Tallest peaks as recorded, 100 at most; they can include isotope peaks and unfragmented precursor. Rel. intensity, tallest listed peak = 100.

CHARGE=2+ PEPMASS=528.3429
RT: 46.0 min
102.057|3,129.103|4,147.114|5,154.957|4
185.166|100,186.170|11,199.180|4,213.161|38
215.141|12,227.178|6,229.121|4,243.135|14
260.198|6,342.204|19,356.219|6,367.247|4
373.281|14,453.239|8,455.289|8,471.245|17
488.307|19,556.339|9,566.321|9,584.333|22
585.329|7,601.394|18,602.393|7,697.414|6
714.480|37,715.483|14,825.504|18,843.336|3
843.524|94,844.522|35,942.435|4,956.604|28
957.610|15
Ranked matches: {"VLEILDLIK": "near certain"}
Modified residues: none; Theoretical neutral mass: 1054.6638 Da; Precursor error: +7.0 ppm; Cleavages seen: 8 of 8; Protein match: Cell division protein FtsA (ftsA, A0A1M6CEA1); Residues: 293-301; Precursor neutral mass: 1054.671 Da
Ions assigned: imm E = 102.057, y1-H2O = 129.103, y1 = 147.114, a2 = 185.166, a2 isotope = 186.170, internal IL-CO = 199.180, b2 = 213.161, internal LE-CO = 215.141, internal IL = 227.178, internal LD = 229.121, internal LE = 243.135, y2 = 260.198, b3 = 342.204, internal LEI = 356.219, y3 = 373.281, b4 = 455.289, internal EILD = 471.245, y4 = 488.307, y5 = 601.394, y5 isotope = 602.393, y6 = 714.480, y6 isotope = 715.483, y7-H2O = 825.504, y7 = 843.524, y7 isotope = 844.522, y8 = 956.604, y8 isotope = 957.610

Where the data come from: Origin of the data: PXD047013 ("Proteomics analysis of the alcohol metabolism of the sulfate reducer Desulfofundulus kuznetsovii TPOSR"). Source species: Desulfofundulus sp. TPOSR. The sample: strain: TPOSR (DSM 110707); genome: GCF_011393055.1; material: cells; treatment: lactate (20 mM) as electron donor; time: mid-exponential phase. For digestion, trypsin was used. How were the spectra acquired? On Orbitrap Exploris 480, using HCD.